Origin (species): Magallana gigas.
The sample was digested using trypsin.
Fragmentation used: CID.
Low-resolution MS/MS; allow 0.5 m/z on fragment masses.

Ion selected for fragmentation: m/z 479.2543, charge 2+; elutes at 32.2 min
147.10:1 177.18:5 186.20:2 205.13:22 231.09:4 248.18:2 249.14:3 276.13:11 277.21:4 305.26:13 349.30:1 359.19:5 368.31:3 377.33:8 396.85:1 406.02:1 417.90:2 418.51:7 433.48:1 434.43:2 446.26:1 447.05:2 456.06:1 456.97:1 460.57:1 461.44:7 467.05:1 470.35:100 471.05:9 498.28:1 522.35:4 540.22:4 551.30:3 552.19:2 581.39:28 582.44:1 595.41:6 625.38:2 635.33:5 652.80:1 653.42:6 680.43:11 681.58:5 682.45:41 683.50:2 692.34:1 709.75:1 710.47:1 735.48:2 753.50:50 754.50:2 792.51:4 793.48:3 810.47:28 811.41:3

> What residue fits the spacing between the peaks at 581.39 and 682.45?
Subtraction gives 101.06, which matches the residue mass of threonine (T) (101.05).

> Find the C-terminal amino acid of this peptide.
Lysine, symbol K.

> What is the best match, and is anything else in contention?
- FGATYIGTK, probability 0.99

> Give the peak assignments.
470.35 is prec-H2O²⁺, 753.50 is y7, 682.45 is y6, 810.47 is y8, 581.39 is y5, 205.13 is b2, 305.26 is y3, 276.13 is b3, 377.33 is b4 or y7²⁺, 653.42 is b6, 359.19 is b4-H2O, 177.18 is a2, 635.33 is b6-H2O, 522.35 is b5-H2O, 792.51 is y8-H2O, 540.22 is b5, 368.31 is y7-H2O²⁺, 754.50 is y7 isotope, 625.38 is a6, 735.48 is y7-H2O, 683.50 is y6 isotope, 582.44 is y5 isotope

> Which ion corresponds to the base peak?
Ion: prec-H2O²⁺. m/z: 470.35. Corresponds to the whole peptide after loss of water.

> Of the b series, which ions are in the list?
b2, b3, b5 and b6.

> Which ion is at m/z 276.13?
That peak, m/z 276.13, is b3: the first 3 residues (FGA), charge 1+.

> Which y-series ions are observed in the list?
y3, y5, y6, y7 and y8.